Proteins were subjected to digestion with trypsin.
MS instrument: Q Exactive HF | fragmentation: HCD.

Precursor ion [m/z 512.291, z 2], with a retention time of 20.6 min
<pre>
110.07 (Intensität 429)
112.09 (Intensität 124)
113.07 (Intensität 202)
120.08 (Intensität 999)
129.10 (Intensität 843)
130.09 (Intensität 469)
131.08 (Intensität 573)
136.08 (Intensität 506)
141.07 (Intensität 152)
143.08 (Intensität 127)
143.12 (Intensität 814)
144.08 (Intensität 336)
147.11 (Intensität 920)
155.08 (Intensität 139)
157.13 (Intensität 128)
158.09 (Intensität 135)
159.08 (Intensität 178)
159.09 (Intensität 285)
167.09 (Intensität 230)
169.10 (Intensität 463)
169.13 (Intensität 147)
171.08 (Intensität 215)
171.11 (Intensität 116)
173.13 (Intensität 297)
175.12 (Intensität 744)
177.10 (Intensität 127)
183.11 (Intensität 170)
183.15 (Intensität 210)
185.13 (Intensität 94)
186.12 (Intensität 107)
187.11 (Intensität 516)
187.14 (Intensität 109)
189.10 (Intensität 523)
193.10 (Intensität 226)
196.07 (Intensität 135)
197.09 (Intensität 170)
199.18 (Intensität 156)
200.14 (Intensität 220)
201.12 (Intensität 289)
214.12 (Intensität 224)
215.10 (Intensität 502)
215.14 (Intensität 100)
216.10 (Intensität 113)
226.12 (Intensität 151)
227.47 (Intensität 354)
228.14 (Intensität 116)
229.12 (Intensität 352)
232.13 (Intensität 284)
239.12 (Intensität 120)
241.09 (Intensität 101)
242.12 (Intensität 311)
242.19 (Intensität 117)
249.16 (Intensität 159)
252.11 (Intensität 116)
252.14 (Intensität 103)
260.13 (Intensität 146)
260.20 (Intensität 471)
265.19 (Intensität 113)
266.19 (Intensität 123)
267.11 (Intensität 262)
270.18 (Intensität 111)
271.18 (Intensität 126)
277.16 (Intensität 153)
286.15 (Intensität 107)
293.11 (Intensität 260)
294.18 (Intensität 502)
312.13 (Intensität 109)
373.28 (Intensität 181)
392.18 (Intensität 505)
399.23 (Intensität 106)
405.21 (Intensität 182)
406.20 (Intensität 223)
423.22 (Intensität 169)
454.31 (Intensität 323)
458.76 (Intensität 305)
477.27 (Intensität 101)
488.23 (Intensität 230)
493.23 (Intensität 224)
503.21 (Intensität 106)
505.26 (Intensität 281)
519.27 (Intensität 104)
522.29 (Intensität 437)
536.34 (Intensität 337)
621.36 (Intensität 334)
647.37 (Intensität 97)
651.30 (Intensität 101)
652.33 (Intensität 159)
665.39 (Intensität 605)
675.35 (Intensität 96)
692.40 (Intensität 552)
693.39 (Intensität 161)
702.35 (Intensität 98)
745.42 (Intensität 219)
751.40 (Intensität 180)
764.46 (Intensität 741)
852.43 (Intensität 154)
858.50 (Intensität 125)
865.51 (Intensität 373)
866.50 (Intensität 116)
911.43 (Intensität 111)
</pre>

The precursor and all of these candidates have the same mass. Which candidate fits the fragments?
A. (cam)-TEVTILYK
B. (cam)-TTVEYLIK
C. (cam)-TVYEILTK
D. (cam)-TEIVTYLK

B: (cam)-TTVEYLIK. Count of matched b and y ions: 5 for A, 11 for B, 3 for C and 4 for D.

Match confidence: fairly high
Assigned peaks: 147.11 y1; 129.10 y1-H2O; 764.46 y6; 665.39 y5; 131.08 a1; 136.08 imm. Y; 392.18 int. VEY; 260.20 y2; 130.09 y1-NH3; 865.51 y7; 536.34 y4; 242.12 b2-H2O; 232.13 a2; 505.26 int. VEYL; 488.23 b4; 493.23 int. TVEY; 406.20 int. EYL; 373.28 y3; 159.08 b1; 260.13 b2; 242.19 y2-H2O; 651.30 b5; 647.37 y5-H2O